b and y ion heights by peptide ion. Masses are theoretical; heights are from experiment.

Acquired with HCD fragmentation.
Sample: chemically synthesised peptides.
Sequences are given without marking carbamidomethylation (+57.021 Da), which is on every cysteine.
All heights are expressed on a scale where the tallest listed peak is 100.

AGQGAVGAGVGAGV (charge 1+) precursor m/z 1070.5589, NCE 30
  ion 129.07: 3 [b2]
  ion 175.11: 15 [y2]
  ion 246.14: 7 [y3]
  ion 257.12: 35 [b3]
  ion 303.17: 35 [y4]
  ion 314.15: 31 [b4]
  ion 402.23: 19 [y5]
  ion 459.26: 33 [y6]
  ion 484.25: 66 [b6]
  ion 530.29: 24 [y7]
  ion 541.27: 38 [b7]
  ion 587.31: 100 [y8]
  ion 612.31: 54 [b8]
  ion 669.33: 70 [b9]
  ion 686.38: 43 [y9]
  ion 757.42: 6 [y10]
  ion 768.40: 57 [b10]
  ion 814.44: 9 [y11]
  ion 825.42: 25 [b11]
  ion 896.46: 26 [b12]
  ion 942.50: 5 [y12]
  ion 953.48: 8 [b13]
  ion 999.52: 3 [y13]

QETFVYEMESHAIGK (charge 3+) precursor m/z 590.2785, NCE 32
  ion 147.11: 31 [y1]
  ion 204.13: 54 [y2]
  ion 258.11: 19 [b2]
  ion 306.68: 8 [y6++]
  ion 317.22: 21 [y3]
  ion 359.16: 5 [b3]
  ion 388.26: 29 [y4]
  ion 436.72: 28 [y8++]
  ion 501.24: 17 [y9++]
  ion 525.31: 14 [y5]
  ion 582.77: 77 [y10++]
  ion 605.29: 7 [b5]
  ion 612.35: 46 [y6]
  ion 632.31: 40 [y11++]
  ion 705.84: 14 [y12++]
  ion 741.39: 64 [y7]
  ion 872.43: 100 [y8]
  ion 1001.47: 56 [y9]
  ion 1164.54: 43 [y10]
  ion 1263.60: 6 [y11]

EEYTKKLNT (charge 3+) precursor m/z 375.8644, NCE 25
  ion 120.07: 52 [y1]
  ion 234.11: 5 [y2]
  ion 259.09: 4 [b2]
  ion 302.19: 11 [y5++]
  ion 352.72: 64 [y6++]
  ion 434.25: 100 [y7++]
  ion 446.74: 2 [b7++]
  ion 475.29: 12 [y4]
  ion 498.77: 21 [y8++]
  ion 503.76: 15 [b8++]
  ion 603.38: 11 [y5]
  ion 704.43: 8 [y6]

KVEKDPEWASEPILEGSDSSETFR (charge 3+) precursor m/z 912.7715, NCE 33
  ion 175.12: 21 [y1]
  ion 228.17: 4 [b2]
  ion 322.19: 7 [y2]
  ion 357.21: 7 [b3]
  ion 423.24: 14 [y3]
  ion 485.31: 9 [b4]
  ion 506.76: 9 [b8++]
  ion 542.28: 9 [b9++]
  ion 552.28: 5 [y4]
  ion 585.79: 6 [b10++]
  ion 600.34: 15 [b5]
  ion 639.31: 10 [y5]
  ion 650.31: 13 [b11++]
  ion 698.84: 20 [b12++]
  ion 719.35: 13 [y13++]
  ion 726.34: 51 [y6]
  ion 826.43: 15 [b7]
  ion 841.37: 17 [y7]
  ion 928.40: 21 [y8]
  ion 985.42: 100 [y9]
  ion 1012.51: 8 [b8]
  ion 1083.55: 19 [b9]
  ion 1114.46: 72 [y10]
  ion 1170.58: 8 [b10]
  ion 1227.55: 50 [y11]
  ion 1281.60: 4 [b23++]
  ion 1299.62: 18 [b11]
  ion 1340.63: 7 [y12]
  ion 1437.69: 17 [y13]

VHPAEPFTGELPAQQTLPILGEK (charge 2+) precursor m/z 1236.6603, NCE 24
  ion 237.13: 16 [b2]
  ion 333.18: 7 [y3]
  ion 405.22: 4 [b4]
  ion 446.26: 8 [y4]
  ion 534.27: 30 [b5]
  ion 656.40: 29 [y6]
  ion 769.48: 4 [y7]
  ion 778.39: 3 [b7]
  ion 852.42: 2 [b16++]
  ion 870.53: 2 [y8]
  ion 879.44: 3 [b8]
  ion 908.97: 3 [b17++]
  ion 970.03: 8 [y18++]
  ion 998.59: 3 [y9]
  ion 1014.03: 2 [b19++]
  ion 1034.55: 2 [y19++]
  ion 1065.50: 4 [b10]
  ion 1070.58: 4 [b20++]
  ion 1099.09: 2 [b21++]
  ion 1118.60: 100 [y21++]
  ion 1126.65: 2 [y10]
  ion 1163.61: 2 [b22++]
  ion 1178.58: 18 [b11]
  ion 1187.13: 2 [y22++]
  ion 1197.68: 1 [y11]
  ion 1294.74: 23 [y12]
  ion 1407.82: 5 [y13]
  ion 1474.73: 1 [b14]
  ion 1593.88: 3 [y15]
  ion 1602.79: 2 [b15]
  ion 1694.93: 3 [y16]
  ion 1816.92: 8 [b17]
  ion 1939.05: 15 [y18]

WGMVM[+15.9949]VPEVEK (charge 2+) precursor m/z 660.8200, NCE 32
  ion 147.11: 15 [y1]
  ion 244.11: 66 [b2]
  ion 276.16: 13 [y2]
  ion 301.16: 1 [y5++]
  ion 375.15: 29 [b3]
  ion 375.22: 17 [y3]
  ion 424.22: 2 [y7++]
  ion 473.75: 7 [y8++]
  ion 474.22: 4 [b4]
  ion 504.27: 4 [y4]
  ion 539.27: 3 [y9++]
  ion 601.32: 100 [y5]
  ion 621.25: 5 [b5]
  ion 700.39: 32 [y6]
  ion 720.32: 4 [b6]
  ion 847.42: 44 [y7]
  ion 946.49: 28 [y8]
  ion 1045.48: 1 [b9]
  ion 1077.53: 10 [y9]
  ion 1134.55: 25 [y10]